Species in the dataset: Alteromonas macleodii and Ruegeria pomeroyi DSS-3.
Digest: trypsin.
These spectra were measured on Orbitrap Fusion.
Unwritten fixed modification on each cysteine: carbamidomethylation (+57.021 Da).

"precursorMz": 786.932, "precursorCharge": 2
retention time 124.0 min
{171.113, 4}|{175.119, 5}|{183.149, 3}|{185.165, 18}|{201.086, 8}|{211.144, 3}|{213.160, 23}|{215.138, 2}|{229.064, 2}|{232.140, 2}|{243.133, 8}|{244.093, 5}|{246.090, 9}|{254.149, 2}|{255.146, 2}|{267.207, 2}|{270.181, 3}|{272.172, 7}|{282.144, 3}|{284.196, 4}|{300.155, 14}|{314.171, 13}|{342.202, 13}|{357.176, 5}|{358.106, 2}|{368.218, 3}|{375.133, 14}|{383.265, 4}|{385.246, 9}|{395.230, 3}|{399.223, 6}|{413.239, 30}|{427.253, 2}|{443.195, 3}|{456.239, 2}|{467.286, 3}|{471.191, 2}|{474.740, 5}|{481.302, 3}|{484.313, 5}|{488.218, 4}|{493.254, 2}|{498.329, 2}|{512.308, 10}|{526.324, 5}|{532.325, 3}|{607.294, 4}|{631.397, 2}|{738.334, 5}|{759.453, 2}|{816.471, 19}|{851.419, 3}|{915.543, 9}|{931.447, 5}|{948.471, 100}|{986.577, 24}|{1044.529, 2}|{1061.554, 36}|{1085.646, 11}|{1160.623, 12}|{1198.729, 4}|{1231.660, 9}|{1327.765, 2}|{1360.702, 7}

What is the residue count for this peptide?
14 residues.

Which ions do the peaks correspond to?
y1+ +R	175.12
y2+ +G	232.14
y4+ +NF	493.25
y5+ +N	607.29
y6+ +M	738.33
y7+ +L	851.42
y8+ +P	948.47
y8++	474.74
y9+ +L	1061.55
y10+ +V	1160.62
y11+ +A	1231.66
y12+ +E	1360.70
b2+ +VL	213.16
b3+ +E	342.20
b4+ +A	413.24
b5+ +V	512.31
y8-NH3+	931.45
y9-NH3+	1044.53
b4-H2O+	395.23
a2+	185.17
a4+	385.25
a5+	484.31
AV internal	171.11
LP-CO internal	183.15
EA internal	201.09
LP internal	211.14
LE-CO internal	215.14
LE internal	243.13
MN internal	246.09
EAV-H2O internal	282.14
AVL internal	284.20
EAV internal	300.16
LEA internal	314.17

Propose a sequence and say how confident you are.
VLEAVLPLMNNFGR [0.99]

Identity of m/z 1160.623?
Ion: y10+. m/z: 1160.623. Corresponds to the last 10 residues (VLPLMNNFGR), charge 1+.

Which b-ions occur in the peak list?
b2, b3, b4 and b5.